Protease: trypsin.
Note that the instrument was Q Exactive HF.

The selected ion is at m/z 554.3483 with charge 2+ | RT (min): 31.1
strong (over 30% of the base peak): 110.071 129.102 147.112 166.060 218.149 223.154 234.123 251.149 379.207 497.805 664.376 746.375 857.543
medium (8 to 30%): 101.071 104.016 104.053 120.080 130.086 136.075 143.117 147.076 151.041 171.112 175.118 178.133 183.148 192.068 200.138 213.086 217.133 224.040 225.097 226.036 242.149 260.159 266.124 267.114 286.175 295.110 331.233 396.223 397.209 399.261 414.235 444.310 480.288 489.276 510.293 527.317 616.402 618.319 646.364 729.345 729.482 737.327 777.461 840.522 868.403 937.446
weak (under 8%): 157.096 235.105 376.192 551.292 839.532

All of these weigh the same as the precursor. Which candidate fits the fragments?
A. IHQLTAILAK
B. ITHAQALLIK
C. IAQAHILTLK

Which one? A, IHQLTAILAK. Matches among the b and y ions: 11 for A, 3 for B and 2 for C.

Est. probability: 99%
Assignments:
- Imm-Q, 101.071
- Imm-H, 110.071
- y1-H2O, 129.102
- y1-NH3, 130.086
- y1, 147.112
- y2-H2O, 200.138
- y2, 218.149
- a2, 223.154
- internal QL, 242.149
- b2, 251.149
- internal HQ, 266.124
- internal LTA, 286.175
- y3, 331.233
- b3, 379.207
- internal LTAI, 399.261
- internal QLTA, 414.235
- y9^2, 497.805
- y6, 616.402
- b6-H2O, 646.364
- b6, 664.376
- y7, 729.482
- b7, 777.461
- y8-H2O, 839.532
- y8-NH3, 840.522
- y8, 857.543